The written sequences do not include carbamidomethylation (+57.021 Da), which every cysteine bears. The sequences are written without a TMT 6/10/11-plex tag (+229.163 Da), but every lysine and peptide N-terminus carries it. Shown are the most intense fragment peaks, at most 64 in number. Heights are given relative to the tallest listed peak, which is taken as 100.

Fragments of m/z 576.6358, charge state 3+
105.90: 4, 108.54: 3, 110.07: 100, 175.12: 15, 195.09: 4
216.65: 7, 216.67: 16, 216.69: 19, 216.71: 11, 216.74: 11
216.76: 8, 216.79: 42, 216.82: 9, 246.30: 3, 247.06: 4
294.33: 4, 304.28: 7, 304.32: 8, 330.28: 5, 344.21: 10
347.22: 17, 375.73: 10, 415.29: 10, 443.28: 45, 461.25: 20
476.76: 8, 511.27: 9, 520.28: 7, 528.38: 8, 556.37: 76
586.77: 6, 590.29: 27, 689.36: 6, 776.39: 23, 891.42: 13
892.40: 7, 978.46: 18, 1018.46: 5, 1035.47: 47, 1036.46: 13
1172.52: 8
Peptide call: NVIHGSDSVESAQR (confidence 99%)
PTMs: only the fixed ones; Molecular formula: C68[13C]4H119N22[15N]O26; Precursor mass error: +3.2 ppm; Matched intensity: 72%; Bonds covered: 11 of 13; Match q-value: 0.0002; Taxon: Rattus norvegicus; Order not fixed by the main ion series: S11-Q13
Marked peaks: H immonium (110.07), y1 (175.12), HG internal (195.09), b1 (344.21), b4 2+ (347.22), b5 2+ (375.73), a2 (415.29), b2 (443.28), y4 (461.25), b7 2+ (476.76), b8-H2O 2+ (511.27), b8 2+ (520.28), a3 (528.38), b3 (556.37), y11 2+ (586.77), y5 (590.29), y6 (689.36), y7 (776.39), y8 (891.42), y9 (978.46), y10 (1035.47), y11 (1172.52)

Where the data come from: Organism(s): Rattus norvegicus. The sample: material: adenohypophysis; multiplexed conditions: negative control and GnRH (gonadorelin) treated. Cleavage enzyme: trypsin. Instrument: Q Exactive HF (fragmentation by HCD).